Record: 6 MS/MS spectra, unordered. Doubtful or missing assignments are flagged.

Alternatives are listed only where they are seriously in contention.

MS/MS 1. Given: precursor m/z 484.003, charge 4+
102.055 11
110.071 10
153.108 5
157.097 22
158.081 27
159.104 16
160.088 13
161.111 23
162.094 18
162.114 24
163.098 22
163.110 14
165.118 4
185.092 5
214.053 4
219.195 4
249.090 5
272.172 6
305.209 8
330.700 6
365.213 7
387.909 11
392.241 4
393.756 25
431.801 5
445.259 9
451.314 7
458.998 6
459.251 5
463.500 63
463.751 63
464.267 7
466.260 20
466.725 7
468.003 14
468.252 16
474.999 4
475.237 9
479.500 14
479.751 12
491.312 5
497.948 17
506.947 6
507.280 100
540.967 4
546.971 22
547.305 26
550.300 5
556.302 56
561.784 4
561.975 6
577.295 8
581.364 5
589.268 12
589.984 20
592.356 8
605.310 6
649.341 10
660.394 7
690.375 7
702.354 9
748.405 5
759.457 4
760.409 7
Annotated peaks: none made
Suggested sequence: unassigned

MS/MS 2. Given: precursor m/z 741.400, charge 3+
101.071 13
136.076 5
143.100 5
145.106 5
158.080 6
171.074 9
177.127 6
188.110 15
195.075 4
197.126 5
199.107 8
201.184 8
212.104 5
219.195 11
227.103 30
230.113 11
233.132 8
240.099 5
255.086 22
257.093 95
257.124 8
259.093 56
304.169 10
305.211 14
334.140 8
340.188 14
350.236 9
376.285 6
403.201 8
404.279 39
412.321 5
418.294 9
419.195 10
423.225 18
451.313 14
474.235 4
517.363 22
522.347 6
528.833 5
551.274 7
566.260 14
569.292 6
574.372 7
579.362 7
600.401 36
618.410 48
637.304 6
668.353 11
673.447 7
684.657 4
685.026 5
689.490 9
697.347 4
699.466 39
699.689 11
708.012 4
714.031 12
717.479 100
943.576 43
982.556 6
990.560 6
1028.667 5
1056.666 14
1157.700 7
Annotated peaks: none made
Suggested sequence: none found

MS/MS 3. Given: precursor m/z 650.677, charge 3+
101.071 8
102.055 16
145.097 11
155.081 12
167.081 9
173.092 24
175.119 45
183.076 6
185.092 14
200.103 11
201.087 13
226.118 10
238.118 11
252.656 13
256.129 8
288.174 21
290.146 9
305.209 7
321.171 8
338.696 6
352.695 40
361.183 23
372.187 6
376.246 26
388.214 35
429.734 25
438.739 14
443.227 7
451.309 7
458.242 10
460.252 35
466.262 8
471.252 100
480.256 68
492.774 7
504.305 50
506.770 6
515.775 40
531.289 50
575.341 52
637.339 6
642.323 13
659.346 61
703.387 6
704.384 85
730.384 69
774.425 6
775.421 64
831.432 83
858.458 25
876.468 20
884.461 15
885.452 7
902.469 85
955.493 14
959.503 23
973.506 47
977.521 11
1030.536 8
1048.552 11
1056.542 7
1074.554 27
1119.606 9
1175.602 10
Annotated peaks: none made
Suggested sequence: no reliable match

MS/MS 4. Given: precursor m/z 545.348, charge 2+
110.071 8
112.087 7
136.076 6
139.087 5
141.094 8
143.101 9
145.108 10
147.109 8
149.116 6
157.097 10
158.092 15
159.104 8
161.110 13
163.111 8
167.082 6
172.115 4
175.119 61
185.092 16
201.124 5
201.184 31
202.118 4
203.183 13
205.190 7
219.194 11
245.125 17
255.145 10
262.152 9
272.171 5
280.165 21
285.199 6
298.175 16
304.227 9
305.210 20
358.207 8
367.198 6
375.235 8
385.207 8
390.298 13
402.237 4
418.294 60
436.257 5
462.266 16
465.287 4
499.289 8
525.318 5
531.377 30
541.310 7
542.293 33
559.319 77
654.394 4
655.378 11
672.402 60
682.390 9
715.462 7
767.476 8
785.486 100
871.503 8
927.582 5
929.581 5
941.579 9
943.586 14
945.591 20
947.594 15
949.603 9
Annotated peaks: imm(R-NH3) = 112.087, int(PS-CO) = 157.097, y1-NH3 = 158.092, int(PS-H2O) = 167.082, y1 = 175.119, int(PS) = 185.092, int(SL) = 201.124, y2-NH3 = 245.125, y2 = 262.152, y5++ = 280.165, int(LPS) = 298.175, whole tag = 305.210, y3-NH3 = 358.207, y3 = 375.235, int(PSLS) = 385.207, a1 = 390.298, b1 = 418.294, y4 = 462.266, b2 = 531.377, y5-H2O = 541.310, y5-NH3 = 542.293, y5 = 559.319, y6-H2O = 654.394, y6-NH3 = 655.378, y6 = 672.402, b4 = 715.462
Suggested sequence: (itraq8)-ILPSLSR 0.60 or (itraq8)-LIPSLSR 0.30
I/L variants: identical fragment masses.

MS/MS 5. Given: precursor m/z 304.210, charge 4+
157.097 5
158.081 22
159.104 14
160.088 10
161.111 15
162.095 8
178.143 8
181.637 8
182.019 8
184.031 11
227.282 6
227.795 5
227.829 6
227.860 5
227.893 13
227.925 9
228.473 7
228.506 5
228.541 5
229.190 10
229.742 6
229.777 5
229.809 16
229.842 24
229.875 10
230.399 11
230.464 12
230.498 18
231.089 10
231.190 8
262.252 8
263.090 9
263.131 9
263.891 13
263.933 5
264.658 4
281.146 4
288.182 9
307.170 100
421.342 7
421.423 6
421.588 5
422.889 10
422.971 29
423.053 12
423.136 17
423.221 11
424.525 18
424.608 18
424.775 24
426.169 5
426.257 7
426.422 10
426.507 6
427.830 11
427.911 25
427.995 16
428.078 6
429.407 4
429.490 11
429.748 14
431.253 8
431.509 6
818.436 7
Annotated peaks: none made
Suggested sequence: not identified

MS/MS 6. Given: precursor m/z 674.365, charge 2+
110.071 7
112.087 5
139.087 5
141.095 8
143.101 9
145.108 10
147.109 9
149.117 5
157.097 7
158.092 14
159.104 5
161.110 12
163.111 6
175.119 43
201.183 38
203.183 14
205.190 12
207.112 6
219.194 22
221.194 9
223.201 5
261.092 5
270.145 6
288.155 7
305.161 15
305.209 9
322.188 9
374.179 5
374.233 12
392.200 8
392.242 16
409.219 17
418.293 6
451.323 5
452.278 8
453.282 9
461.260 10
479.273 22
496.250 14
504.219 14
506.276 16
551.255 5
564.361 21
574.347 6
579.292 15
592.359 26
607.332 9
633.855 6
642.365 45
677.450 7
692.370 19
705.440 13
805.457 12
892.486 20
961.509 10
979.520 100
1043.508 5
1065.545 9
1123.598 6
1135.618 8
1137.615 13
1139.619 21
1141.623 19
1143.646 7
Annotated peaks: imm(R-NH3) = 112.087, y1-NH3 = 158.092, y1 = 175.119, y2-NH3 = 305.161, whole tag = 305.209, y2 = 322.188, y3-NH3 = 392.200, b1 = 392.242, y3 = 409.219, b2-H2O = 461.260, b2 = 479.273, y4 = 496.250, a3 = 564.361, b3-H2O = 574.347, b3 = 592.359, precursor-CH4SO++ = 642.365, a4 = 677.450, y6-CH4SO = 692.370, b4 = 705.440, y7-CH4SO = 805.457, y8-CH4SO = 892.486
Suggested sequence: (itraq8)-SSILM(ox)SSFR 0.99
Mods: an iTRAQ 8-plex tag on the N-terminus and oxidation on M5; Monoisotopic mass: 1346.7171 Da; Share of listed intensity explained: 40%; Protein's organism: Phaeodactylum tricornutum

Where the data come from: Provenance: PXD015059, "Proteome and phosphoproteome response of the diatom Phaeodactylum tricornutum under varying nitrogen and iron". Species: Phaeodactylum tricornutum. Trypsin digestion, iTRAQ 8-plex labelling, fractionation, IMAC phosphopeptide enrichment for phospho runs, LC-MS/MS on LTQ Orbitrap Velos or Velos Pro. The proteins had been digested by trypsin. The mass spectrometer was LTQ Orbitrap Velos.